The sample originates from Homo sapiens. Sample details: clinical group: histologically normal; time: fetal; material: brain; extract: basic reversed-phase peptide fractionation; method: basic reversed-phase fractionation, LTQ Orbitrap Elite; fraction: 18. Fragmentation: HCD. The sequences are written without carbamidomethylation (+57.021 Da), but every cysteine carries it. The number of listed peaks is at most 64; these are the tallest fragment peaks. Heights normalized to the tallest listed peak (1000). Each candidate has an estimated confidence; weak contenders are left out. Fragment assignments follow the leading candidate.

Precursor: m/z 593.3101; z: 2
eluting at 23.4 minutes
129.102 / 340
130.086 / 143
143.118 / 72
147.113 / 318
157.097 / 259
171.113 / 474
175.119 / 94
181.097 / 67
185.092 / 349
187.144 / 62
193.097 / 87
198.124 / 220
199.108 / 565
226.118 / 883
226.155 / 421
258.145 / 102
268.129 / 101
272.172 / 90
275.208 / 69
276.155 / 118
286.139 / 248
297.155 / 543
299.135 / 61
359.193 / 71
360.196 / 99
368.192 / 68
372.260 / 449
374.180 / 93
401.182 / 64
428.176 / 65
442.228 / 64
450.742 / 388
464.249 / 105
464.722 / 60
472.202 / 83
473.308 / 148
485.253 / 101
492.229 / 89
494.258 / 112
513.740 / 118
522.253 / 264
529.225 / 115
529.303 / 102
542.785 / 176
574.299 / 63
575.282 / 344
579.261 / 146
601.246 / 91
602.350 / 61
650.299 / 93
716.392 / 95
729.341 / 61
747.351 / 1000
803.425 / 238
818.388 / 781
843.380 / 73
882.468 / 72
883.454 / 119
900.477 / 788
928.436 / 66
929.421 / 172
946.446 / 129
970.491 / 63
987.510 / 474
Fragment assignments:
| m/z | ion |
|---|---|
| 147.113 | y1 |
| 275.208 | y2 |
| 372.260 | y3 |
| 473.308 | y4 |
| 602.350 | y5 |
| 716.392 | y6 |
| 803.425 | y7 |
| 900.477 | y8 |
| 450.742 | y8(2+) |
| 987.510 | y9 |
| 494.258 | y9(2+) |
| 542.785 | y10(2+) |
| 199.108 | b2 |
| 286.139 | b3 |
| 129.102 | y1-H2O |
| 130.086 | y1-NH3 |
| 882.468 | y8-H2O |
| 883.454 | y8-NH3 |
| 442.228 | y8-NH3(2+) |
| 970.491 | y9-NH3 |
| 485.253 | y9-H2O(2+) |
| 181.097 | b2-H2O |
| 268.129 | b3-H2O |
| 171.113 | a2 |
| 258.145 | a3 |
| 157.097 | internal-PS-CO |
| 185.092 | internal-PS |
| 226.155 | internal-PK |
| 299.135 | internal-PSN |
| 428.176 | internal-PSNE |
| 529.225 | internal-PSNET |
Match: TPSPSNETPKK (confident)
Molecular formula: C50H84N14O19 | Precursor error: +1.6 ppm | Bonds covered: 10 of 10 | Protein match: Myristoylated alanine-rich C-kinase substrate (MARCKS, P29966) | Location: 143-153 | Organism: Homo sapiens | Neutral mass: 1184.606 Da | Order not fixed by the main ion series: none